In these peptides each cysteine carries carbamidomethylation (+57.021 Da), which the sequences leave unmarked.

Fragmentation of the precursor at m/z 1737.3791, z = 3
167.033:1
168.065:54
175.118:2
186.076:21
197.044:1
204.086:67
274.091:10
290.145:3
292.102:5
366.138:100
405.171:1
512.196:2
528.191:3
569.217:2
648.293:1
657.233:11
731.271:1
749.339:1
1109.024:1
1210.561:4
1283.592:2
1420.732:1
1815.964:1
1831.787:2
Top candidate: SLGSGGSVSQLFSN[Glycan:HexNAc7Hex7Fuc1NeuAc1]FTGSVDDR
Assignment confidence: fairly high
Modified residues: an N-glycan of composition HexNAc7Hex7Fuc1NeuAc1 on N14
Molecular formula: C208H333N35O118
Calculated monoisotopic mass: 5209.1133 Da
Cleavages seen: 5 of 21
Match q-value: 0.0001
Observed mass: 5209.115 Da
Order taken from the database: S1-F15, G17-V19
Peaks accounted for: 168.07 = oxonium HexNAc-2H2O, 175.12 = y1, 186.08 = oxonium HexNAc-H2O, 204.09 = oxonium HexNAc, 274.09 = oxonium NeuAc-H2O, 290.15 = y2, 292.10 = oxonium NeuAc, 366.14 = oxonium HexHexNAc, 405.17 = y3, 512.20 = oxonium HexHexNAcFuc, 528.19 = oxonium Hex2HexNAc, 648.29 = y6, 657.23 = oxonium HexHexNAcNeuAc, 749.34 = y7, 1109.02 = Y0²⁺, 1210.56 = Y1²⁺, 1283.59 = Y1+Fuc²⁺

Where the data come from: The proteins were cleaved with trypsin. Dissociation method: HCD.